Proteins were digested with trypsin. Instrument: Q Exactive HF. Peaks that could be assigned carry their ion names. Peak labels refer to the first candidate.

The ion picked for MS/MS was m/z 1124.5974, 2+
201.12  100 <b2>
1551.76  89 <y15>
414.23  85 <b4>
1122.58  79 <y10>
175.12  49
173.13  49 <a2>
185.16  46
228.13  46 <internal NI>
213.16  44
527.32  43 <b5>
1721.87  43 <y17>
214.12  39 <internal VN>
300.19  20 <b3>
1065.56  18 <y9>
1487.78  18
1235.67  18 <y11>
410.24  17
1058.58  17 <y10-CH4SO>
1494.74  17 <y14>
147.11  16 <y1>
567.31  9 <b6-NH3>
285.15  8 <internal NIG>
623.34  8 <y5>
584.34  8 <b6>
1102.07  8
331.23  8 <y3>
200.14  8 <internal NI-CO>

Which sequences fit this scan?
TVVNIGIGGSDLGPVM(ox)VYEALK
Estimated confidence: 85%
Competing matches: TVVNIGIGGSDLGP(ox)VMVYEALK 15%
The site of the modification is ambiguous.